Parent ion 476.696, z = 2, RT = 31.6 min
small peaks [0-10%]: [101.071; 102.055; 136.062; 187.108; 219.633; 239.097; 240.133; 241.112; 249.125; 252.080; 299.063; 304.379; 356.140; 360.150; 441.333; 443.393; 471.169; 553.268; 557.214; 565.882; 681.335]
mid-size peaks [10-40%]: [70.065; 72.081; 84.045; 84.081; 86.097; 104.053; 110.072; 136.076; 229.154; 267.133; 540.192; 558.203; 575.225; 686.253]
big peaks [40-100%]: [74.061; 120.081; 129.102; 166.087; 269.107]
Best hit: MHSDSQTF
Confidence: 99%
PTMs: none
Chemical formula: C39H57N11O15S
Intensity explained: 63%
Bonds covered: 6 of 7
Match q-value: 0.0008
Organism: Homo sapiens
Neutral mass: 951.377 Da
Assignments: 166.087 y1; 120.081 immonium F; 269.107 b2; 74.061 immonium T; 84.045 immonium Q-NH3; 267.133 y2; 110.072 immonium H; 540.192 b5-H2O; 558.203 b5; 686.253 b6; 104.053 immonium M; 471.169 b4; 249.125 y2-H2O; 356.140 b3; 101.071 immonium Q; 241.112 a2

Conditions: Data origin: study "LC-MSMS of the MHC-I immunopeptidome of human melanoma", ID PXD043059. The biological source of the sample is Homo sapiens. The peptides were measured without protease digestion. The mass spectrometer was orbitrap.